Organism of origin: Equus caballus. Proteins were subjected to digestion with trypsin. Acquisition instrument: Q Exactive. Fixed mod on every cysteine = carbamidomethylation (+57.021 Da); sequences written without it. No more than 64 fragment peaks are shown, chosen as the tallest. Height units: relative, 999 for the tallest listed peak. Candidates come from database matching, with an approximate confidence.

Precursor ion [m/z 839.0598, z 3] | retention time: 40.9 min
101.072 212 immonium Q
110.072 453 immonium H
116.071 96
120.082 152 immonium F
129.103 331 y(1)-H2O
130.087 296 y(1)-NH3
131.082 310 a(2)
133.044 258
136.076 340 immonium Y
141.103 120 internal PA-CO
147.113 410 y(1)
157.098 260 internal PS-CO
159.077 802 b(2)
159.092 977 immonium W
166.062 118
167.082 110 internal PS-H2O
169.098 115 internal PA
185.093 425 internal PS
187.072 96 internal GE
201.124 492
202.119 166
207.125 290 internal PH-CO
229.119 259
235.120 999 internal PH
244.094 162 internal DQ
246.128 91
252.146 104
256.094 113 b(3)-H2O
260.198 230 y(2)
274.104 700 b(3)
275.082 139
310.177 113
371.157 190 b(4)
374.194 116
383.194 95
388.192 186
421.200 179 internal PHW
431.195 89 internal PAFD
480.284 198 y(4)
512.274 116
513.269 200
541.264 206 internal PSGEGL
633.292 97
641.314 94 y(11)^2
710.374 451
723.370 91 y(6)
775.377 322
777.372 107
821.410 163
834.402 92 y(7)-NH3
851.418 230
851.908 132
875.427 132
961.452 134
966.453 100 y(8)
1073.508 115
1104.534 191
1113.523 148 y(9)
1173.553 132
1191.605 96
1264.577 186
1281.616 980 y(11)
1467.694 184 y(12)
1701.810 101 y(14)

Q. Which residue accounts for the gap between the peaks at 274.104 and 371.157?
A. They sit 97.053 apart, and that matches proline (P) (residue mass 97.053).

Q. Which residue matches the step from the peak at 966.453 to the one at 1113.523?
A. The observed gap, 147.070, agrees with the residue mass of phenylalanine (F), 147.068.

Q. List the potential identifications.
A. TGDPSGEGLPHWPAFDQNEGYLK
Confidence in the match: confident
Likely also present: DLLFRDDTQCLANLQPTTTYK (3+, m/z 838.42): b(2) 229.119, y(2) 310.177, y(4) 512.274, y(6) 710.374, b(7) 875.427, b(9) 1104.534